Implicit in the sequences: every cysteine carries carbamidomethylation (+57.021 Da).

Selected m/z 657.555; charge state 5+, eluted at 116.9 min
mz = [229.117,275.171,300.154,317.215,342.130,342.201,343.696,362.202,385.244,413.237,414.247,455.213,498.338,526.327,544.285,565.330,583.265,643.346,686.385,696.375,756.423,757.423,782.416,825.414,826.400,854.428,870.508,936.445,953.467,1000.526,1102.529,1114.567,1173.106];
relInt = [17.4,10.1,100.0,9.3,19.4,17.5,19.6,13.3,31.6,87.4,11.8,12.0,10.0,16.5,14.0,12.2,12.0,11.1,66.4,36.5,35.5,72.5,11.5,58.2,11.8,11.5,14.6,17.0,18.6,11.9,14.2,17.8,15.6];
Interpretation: LADIIMVLAPDEIQKDIYKDEIAPNLSAGK
Reliability: 90%
Modified residues: none; Formula: C147H243N35O47S; Calculated mass: 3282.7421 Da; Share of listed intensity explained: 66%; Bonds covered: 10 of 29; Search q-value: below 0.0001; Source protein: Ketol-acid reductoisomerase (NADP(+)) (ilvC, Q8DW43); Organism: Streptococcus mutans; Neutral mass: 3282.739 Da
Fragment assignments:
mz,ion
300.154,b3
413.237,b4
757.423,y8
686.385,y7
756.423,b7
385.244,a4
343.696,y7²⁺
342.130,int(PDE)
1114.567,y11
342.201,int(DII)
229.117,int(DI)
526.327,b5
870.508,y9
362.202,y4
455.213,int(PDEI)
275.171,y3

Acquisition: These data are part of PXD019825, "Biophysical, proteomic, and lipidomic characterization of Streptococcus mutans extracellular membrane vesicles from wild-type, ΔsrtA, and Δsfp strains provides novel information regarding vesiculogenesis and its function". The sample originates from Streptococcus mutans serotype C. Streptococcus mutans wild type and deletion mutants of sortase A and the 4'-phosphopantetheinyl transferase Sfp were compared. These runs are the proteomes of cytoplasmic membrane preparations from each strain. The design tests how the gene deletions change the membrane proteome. The enzyme used for digestion was trypsin. The measurements were made on Q Exactive HF.